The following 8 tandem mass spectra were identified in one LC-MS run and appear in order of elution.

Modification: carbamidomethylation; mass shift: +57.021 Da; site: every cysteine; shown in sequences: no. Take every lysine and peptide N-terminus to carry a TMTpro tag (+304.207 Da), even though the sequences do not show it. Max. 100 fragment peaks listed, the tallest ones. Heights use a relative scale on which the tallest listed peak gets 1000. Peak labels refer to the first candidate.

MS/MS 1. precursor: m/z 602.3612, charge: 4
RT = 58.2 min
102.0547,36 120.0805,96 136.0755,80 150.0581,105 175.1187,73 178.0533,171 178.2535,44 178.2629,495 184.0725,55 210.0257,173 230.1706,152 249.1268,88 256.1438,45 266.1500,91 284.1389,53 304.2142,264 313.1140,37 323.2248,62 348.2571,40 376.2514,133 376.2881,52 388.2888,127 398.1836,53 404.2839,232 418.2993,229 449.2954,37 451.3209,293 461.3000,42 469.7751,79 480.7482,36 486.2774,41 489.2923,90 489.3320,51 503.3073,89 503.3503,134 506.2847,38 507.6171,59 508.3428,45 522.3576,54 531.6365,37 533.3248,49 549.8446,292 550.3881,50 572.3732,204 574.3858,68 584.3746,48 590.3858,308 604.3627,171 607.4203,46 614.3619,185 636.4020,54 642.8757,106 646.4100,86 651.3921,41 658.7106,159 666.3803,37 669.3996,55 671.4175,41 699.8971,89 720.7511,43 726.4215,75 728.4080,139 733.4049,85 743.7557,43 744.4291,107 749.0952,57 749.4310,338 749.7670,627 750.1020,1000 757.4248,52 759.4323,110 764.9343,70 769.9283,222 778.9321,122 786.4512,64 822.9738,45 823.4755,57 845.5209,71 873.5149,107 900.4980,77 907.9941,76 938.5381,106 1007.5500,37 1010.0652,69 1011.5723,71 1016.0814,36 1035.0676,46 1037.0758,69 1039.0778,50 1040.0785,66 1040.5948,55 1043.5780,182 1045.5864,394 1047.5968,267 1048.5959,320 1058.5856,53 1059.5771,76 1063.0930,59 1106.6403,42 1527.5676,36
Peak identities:
- 451.3209: y1
- 607.4203: y2
- 304.2142: y2++
- 1016.0814: y12++
- 376.2514: b1
- 489.3320: b2
- 604.3627: b3
- 733.4049: b4
- 669.3996: b7++
- 786.4512: b9++
- 900.4980: b11++
- 348.2571: a1
- 102.0547: immonium E
- 136.0755: immonium Y
Rank 1: ALDEATKYALDRK (0.90)
Modified residues: only the fixed ones; Theoretical neutral mass: 2405.4100 Da; Explained intensity: 12%; Protein: Medium-chain specific acyl-CoA dehydrogenase, mitochondrial (Acadm, P45952); Order not fixed by the main ion series: A5-K7, Y8-A9, L10-D11

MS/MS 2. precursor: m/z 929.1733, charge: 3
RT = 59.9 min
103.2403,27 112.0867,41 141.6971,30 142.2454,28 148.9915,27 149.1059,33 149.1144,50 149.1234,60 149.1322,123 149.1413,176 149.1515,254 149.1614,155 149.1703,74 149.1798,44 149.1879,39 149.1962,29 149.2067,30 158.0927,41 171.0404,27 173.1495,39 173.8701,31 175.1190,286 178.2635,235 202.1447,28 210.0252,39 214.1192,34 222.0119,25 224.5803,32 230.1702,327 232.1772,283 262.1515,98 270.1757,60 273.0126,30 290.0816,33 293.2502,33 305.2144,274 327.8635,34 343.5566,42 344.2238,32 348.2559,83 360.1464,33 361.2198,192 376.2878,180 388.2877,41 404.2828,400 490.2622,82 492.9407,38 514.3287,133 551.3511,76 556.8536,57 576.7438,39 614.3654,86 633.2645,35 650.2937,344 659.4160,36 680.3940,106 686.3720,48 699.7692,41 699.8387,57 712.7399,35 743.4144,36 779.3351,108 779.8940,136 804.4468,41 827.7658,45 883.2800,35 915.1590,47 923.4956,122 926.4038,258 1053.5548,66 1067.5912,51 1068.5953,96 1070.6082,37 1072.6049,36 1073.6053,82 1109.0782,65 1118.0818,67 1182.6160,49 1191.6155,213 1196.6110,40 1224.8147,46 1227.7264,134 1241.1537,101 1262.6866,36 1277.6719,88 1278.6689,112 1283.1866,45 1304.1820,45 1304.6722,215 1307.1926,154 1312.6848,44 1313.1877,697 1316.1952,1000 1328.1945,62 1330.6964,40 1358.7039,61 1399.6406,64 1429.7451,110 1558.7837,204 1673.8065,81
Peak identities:
- 175.1190: y1
- 262.1515: y2
- 361.2198: y3
- 490.2622: y4
- 650.2937: y5
- 779.3351: y6
- 926.4038: y7
- 1358.7039: y8
- 1429.7451: y9
- 1558.7837: y10
- 779.8940: y10++
- 1673.8065: y11
- 1053.5548: y12++
- 1118.0818: y13++
- 1191.6155: y14++
- 404.2828: b1
- 551.3511: b2
- 680.3940: b3
- 556.8536: b4++
- 1227.7264: b5
- 614.3654: b5++
- 1262.6866: b13++
- 158.0927: y1-NH3
- 633.2645: y5-NH3
- 1109.0782: y13-H2O++
- 1182.6160: y14-H2O++
- 376.2878: a1
- 923.4956: precursor-NH3+++
- 112.0867: immonium R-NH3
- 305.2144: cleaved tag
Rank 1: VFEKDEAKFECEVSR (0.99)
Modified residues: only the fixed ones; Theoretical neutral mass: 2784.4938 Da; Explained intensity: 39%; Protein: Titin (Ttn, A2ASS6); Order not fixed by the main ion series: none

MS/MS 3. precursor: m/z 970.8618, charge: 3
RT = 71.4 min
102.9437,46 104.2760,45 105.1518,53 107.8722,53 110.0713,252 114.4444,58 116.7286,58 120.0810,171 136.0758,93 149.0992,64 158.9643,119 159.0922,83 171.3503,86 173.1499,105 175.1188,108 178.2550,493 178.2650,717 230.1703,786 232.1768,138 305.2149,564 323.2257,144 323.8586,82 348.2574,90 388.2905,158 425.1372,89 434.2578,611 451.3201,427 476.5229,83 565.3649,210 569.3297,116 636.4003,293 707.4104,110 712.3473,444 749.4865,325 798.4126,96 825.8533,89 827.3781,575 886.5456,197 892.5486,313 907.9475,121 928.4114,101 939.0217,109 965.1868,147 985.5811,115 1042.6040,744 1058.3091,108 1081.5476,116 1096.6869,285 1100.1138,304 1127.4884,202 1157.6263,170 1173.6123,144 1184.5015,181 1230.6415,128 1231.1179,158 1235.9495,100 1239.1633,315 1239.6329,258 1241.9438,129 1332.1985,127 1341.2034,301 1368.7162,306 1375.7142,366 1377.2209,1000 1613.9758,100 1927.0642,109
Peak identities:
- 451.3201: y1
- 565.3649: y2
- 636.4003: y3
- 749.4865: y4
- 886.5456: y5
- 1096.6869: y7
- 1613.9758: y11
- 892.5486: y13++
- 985.5811: y15++
- 1042.6040: y16++
- 1100.1138: y17++
- 1157.6263: y18++
- 1239.1633: y19++
- 434.2578: b1
- 712.3473: b3
- 827.3781: b4
- 1127.4884: b7
- 1184.5015: b8
- 907.9475: b13++
- 1081.5476: b16++
- 1173.6123: b18++
- 1230.6415: b19++
- 569.3297: a2
- 965.1868: precursor-NH3+++
- 110.0713: immonium H
- 120.0810: immonium F
- 136.0758: immonium Y
- 305.2149: cleaved tag
Rank 1: EYDDNGEGITIFRPLHLANK (0.99)
Modified residues: only the fixed ones; Theoretical neutral mass: 2909.5533 Da; Explained intensity: 52%; Protein: Protein disulfide-isomerase A3 (Pdia3, P27773); Order not fixed by the main ion series: G6-E7, T10-R13, P14-L15

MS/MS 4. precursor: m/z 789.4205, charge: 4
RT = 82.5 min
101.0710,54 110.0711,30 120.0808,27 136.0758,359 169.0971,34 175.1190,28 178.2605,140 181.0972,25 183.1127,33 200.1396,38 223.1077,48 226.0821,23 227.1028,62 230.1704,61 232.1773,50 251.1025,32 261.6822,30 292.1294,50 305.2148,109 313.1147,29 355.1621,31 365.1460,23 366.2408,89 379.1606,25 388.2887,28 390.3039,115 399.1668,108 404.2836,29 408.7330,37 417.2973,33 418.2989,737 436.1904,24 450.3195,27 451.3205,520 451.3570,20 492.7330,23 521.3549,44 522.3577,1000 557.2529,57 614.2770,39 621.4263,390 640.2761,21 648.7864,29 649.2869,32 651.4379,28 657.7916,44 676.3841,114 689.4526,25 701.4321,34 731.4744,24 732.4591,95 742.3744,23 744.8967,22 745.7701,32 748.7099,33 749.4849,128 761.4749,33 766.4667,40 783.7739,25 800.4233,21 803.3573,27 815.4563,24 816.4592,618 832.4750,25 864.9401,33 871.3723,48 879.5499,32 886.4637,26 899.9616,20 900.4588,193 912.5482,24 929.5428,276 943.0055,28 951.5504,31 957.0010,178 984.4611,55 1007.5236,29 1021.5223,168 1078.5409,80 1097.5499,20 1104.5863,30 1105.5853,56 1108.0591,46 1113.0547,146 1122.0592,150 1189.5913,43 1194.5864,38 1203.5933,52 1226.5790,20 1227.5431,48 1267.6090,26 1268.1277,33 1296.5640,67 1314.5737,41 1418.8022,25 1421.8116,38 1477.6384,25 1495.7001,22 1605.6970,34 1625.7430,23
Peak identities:
- 451.3205: y1
- 522.3577: y2
- 261.6822: y2++
- 621.4263: y3
- 749.4849: y4
- 912.5482: y5
- 418.2989: b1
- 701.4321: b3
- 816.4592: b4
- 929.5428: b5
- 800.4233: b10++
- 864.9401: b11++
- 900.4588: b12++
- 957.0010: b13++
- 1021.5223: b14++
- 1078.5409: b15++
- 1122.0592: b16++
- 1203.5933: b17++
- 1267.6090: b18++
- 731.4744: y4-H2O
- 732.4591: y4-NH3
- 1113.0547: b16-H2O++
- 1194.5864: b17-H2O++
- 390.3039: a1
- 223.1077: SY-CO internal
- 227.1028: PE internal
- 251.1025: SY internal
- 292.1294: YQ internal
- 355.1621: PEQ internal
- 365.1460: NSY internal
- 379.1606: SYQ internal
- 399.1668: PWD internal
- 101.0710: immonium Q
- 136.0758: immonium Y
- 305.2148: cleaved tag
Rank 1: LPWDIPEQCREAIENSYQVAK (0.99)
Modified residues: only the fixed ones; Theoretical neutral mass: 3153.6414 Da; Explained intensity: 71%; Protein: Carnitine O-palmitoyltransferase 1, muscle isoform (Cpt1b, Q924X2); Order not fixed by the main ion series: P2-W3, P6-R10

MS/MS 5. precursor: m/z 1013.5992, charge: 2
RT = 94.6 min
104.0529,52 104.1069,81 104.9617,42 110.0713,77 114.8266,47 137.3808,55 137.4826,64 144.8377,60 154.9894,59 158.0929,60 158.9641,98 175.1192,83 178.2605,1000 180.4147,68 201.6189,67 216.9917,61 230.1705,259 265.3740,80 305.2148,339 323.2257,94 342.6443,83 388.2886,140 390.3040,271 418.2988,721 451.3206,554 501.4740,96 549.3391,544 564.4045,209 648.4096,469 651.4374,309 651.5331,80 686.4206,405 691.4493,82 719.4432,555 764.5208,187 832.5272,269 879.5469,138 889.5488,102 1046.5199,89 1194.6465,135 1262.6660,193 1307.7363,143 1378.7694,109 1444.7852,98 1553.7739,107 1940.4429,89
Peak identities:
- 451.3206: y1
- 564.4045: y2
- 651.4374: y3
- 764.5208: y4
- 879.5469: y5
- 1194.6465: y8
- 1307.7363: y9
- 1378.7694: y10
- 418.2988: b1
- 549.3391: b2
- 648.4096: b3
- 719.4432: b4
- 832.5272: b5
- 889.5488: b6
- 1262.6660: b9
- 390.3040: a1
- 691.4493: a4
- 104.0529: immonium M
- 305.2148: cleaved tag
Rank 1: IMVALGEEDLSIK (0.90)
Modified residues: only the fixed ones; Theoretical neutral mass: 2025.1677 Da; Explained intensity: 60%; Protein: [Pyruvate dehydrogenase (acetyl-transferring)] kinase isozyme 2, mitochondrial (Pdk2, Q9JK42); Order not fixed by the main ion series: none

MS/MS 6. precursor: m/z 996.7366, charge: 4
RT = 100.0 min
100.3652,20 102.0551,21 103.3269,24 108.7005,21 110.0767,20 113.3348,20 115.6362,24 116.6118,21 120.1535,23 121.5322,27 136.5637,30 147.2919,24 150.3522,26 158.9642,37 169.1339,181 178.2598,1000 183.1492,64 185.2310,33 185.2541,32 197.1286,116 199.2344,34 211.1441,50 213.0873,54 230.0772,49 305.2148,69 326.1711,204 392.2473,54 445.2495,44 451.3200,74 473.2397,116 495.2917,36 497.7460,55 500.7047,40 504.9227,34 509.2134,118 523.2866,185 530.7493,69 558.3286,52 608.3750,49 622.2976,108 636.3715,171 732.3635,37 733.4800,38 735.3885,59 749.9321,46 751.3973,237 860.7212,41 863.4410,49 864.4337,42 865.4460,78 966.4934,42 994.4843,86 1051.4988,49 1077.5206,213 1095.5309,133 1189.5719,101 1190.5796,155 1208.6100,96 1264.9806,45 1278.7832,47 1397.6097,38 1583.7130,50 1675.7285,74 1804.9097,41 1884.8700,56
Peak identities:
- 509.2134: y4
- 622.2976: y5
- 735.3885: y6
- 863.4410: y7
- 1189.5719: y9
- 392.2473: b1
- 523.2866: b2
- 636.3715: b3
- 751.3973: b4
- 865.4460: b5
- 994.4843: b6
- 1095.5309: b7
- 1208.6100: b8
- 1884.8700: y15-CH4SO
- 1077.5206: b7-H2O
- 495.2917: a2
- 608.3750: a3
- 966.4934: a6
- 326.1711: PVE internal
- 473.2397: PVEF internal
- 102.0551: immonium E
- 305.2148: cleaved tag
Rank 1: SMIDNETLPVEFLGGQPLCM[Oxidation]NQYYQILSSCR (0.90)
Modified residues: oxidation on M20; Theoretical neutral mass: 3982.8898 Da; Explained intensity: 43%; Protein: Carnitine O-acetyltransferase (Crat, P47934); Order not fixed by the main ion series: P9-Q22, S28-R31

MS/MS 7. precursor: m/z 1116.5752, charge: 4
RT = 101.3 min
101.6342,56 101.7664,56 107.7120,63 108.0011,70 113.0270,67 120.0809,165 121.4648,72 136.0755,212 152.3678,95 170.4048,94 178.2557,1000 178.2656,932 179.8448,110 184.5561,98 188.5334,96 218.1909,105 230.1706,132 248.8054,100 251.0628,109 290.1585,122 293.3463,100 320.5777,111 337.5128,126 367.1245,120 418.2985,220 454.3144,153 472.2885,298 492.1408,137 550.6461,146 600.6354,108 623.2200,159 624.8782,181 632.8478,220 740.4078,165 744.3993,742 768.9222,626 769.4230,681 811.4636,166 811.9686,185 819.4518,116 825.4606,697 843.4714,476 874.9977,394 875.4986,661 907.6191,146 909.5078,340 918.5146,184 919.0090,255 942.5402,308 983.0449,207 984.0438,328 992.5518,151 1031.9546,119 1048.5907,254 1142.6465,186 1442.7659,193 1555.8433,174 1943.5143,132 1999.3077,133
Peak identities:
- 472.2885: y4
- 744.3993: y8
- 843.4714: y9
- 942.5402: y10
- 1142.6465: y12
- 1442.7659: y15
- 1555.8433: y16
- 418.2985: b1
- 907.6191: b3
- 454.3144: b3++
- 624.8782: b6++
- 740.4078: b8++
- 768.9222: b9++
- 825.4606: b10++
- 874.9977: b11++
- 918.5146: b12++
- 1048.5907: b14++
- 769.4230: y16-H2O++
- 909.5078: b12-H2O++
- 983.0449: b13-H2O++
- 492.1408: CSED internal
- 120.0809: immonium F
- 136.0755: immonium Y
- 875.4986: b11++ iso1
- 919.0090: b12++ iso1
Rank 1: LGKPEDCAGIVSFLCSEDASYINGETVVVGGGTPSRL (0.90)
Modified residues: only the fixed ones; Theoretical neutral mass: 4462.2645 Da; Explained intensity: 58%; Protein: Dehydrogenase/reductase SDR family member 4 (Dhrs4, Q99LB2); Order not fixed by the main ion series: G2-K3, P4-D6, C7-A8, F13-L14, C15-Y21, N23-E25, T26-V27, G30-T33, P34-L37

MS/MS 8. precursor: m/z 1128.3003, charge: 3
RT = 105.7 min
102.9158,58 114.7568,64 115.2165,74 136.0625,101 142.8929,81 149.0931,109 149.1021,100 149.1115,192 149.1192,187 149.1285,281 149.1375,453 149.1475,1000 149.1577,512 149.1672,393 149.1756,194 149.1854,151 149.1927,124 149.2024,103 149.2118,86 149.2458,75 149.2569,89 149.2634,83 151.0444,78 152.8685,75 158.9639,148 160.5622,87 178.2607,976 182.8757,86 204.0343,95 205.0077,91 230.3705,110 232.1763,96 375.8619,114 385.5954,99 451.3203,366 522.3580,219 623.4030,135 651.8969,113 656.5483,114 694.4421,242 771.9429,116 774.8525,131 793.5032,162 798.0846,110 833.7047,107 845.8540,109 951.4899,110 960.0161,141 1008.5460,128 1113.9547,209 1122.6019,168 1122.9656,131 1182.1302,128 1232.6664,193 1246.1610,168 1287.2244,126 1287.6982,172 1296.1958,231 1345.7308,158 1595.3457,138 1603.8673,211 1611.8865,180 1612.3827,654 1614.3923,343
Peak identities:
- 451.3203: y1
- 522.3580: y2
- 623.4030: y3
- 694.4421: y4
- 793.5032: y5
- 651.8969: b8++
- 960.0161: b13++
- 1246.1610: b19++
- 1345.7308: y22-H2O++
- 771.9429: b10-NH3++
- 951.4899: b13-NH3++
- 1122.6019: b17-NH3++
Rank 1: RITQETIRQETEEIAASMVVVATAK (0.90)
Modified residues: only the fixed ones; Theoretical neutral mass: 3381.8787 Da; Explained intensity: 17%; Protein: Titin (Ttn, A2ASS6); Order not fixed by the main ion series: R1-R8, Q9-E13, I14-V19

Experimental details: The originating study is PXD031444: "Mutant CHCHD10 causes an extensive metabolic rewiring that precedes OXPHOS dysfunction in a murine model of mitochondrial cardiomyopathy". Sample origin: Mus musculus. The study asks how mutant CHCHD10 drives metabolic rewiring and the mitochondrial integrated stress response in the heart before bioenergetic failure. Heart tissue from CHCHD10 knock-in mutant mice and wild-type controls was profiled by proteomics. Sample conditions: material: heart. Proteins were cut into peptides with trypsin. Instrument used: Orbitrap Fusion Lumos. Fragmentation used: HCD.